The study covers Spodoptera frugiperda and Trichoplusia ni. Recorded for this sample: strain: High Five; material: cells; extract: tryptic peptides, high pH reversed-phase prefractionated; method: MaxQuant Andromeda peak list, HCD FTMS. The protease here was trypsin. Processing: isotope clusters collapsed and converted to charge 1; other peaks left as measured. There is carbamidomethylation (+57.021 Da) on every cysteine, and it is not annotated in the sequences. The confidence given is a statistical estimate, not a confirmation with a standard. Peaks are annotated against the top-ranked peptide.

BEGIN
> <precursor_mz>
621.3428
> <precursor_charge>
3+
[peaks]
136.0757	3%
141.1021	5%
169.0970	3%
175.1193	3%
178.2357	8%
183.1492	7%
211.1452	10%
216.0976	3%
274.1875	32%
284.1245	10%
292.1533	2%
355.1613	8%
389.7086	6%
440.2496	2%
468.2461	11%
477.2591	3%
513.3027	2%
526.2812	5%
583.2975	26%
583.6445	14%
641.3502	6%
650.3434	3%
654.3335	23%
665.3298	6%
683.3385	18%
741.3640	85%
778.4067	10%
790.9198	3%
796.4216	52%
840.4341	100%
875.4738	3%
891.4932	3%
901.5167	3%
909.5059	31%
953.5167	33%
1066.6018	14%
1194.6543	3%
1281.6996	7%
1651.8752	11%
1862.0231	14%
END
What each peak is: 175.1193: y1 +R | 274.1875: y2 +V | 583.2975: y5 +GHD | 292.1533: y5(2+) | 654.3335: y6 +A | 741.3640: y7 +S | 840.4341: y8 +V | 953.5167: y9 +I | 477.2591: y9(2+) | 1066.6018: y10 +L | 1194.6543: y11 +Q | 1281.6996: y12 +S | 641.3502: y12(2+) | 790.9198: y15(2+) +DAL | 1651.8752: y16 +A | 583.6445: y17(3+) +P | 211.1452: b2 +IP | 468.2461: b5 +ADA | 796.4216: b8 +LSQ | 909.5059: b9 +L | 778.4067: b8-H2O | 891.4932: b9-H2O | 183.1492: a2 | 440.2496: a5 | 1862.0231: p | 141.1021: internal PA-CO | 169.0970: internal PA | 216.0976: internal SQ | 284.1245: internal PAD | 355.1613: internal PADA
Ranked matches:
#1 IPADALSQLIVSAGHDVR [firm, 99%]
Molecular formula: C81H136N24O26
Mass error: +0.4 ppm
Share of listed intensity explained: 90%
Bond coverage: 14 of 17
Protein match: Replication factor C subunit 1 (LOC113492940, A0A7E5VDX1)
Species: Trichoplusia ni
Measured neutral mass: 1861.007 Da
Stretches of unproven order: D4-A5, G14-D16